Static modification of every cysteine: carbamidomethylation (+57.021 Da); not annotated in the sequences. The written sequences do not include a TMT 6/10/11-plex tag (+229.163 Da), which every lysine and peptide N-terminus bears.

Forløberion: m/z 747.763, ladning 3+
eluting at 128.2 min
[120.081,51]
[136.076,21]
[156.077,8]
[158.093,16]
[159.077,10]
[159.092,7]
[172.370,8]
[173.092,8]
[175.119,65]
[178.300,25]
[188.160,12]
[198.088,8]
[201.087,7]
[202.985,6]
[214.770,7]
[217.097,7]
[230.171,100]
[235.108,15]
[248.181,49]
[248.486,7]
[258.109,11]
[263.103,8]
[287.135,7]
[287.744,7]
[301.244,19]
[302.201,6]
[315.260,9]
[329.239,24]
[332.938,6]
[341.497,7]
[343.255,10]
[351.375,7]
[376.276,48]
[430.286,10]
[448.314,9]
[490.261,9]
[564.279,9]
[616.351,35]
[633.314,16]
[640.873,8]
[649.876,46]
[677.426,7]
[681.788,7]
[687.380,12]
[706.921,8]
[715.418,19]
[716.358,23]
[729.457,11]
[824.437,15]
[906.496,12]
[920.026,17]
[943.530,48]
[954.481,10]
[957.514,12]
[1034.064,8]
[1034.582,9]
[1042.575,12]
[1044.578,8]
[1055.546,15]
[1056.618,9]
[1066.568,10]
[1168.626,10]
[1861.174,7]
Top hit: VTGEVLDILSRLPESVER, very strong
Formula: C95[13C]4H170N25[15N]O32
Share of listed intensity explained: 48%
Bond coverage: 11 of 17
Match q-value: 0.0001
Species: Mus musculus
Measured neutral mass: 2240.267 Da
Fragment ions:
whole tag 230.171
y1 175.119
b7 943.530
y11++ 649.876
b4 616.351
b1 329.239
y6 716.358
b5 715.418
a1 301.244
b15++ 920.026
y1-NH3 158.093
y9-NH3 1055.546
y16++ 906.496
y10-NH3 1168.626
b2 430.286
y4 490.261
b8 1056.618
b11++ 706.921
y11-H2O++ 640.873
y2-NH3 287.135

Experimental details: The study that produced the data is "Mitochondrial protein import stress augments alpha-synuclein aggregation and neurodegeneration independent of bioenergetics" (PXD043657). The sample was obtained from Mus musculus. Sample conditions: material: spinal cord, Triton X-100 insoluble fraction; extract: 0.5% Triton X-100 insoluble fraction. Protease: trypsin. The measurements were made on Orbitrap Fusion Lumos.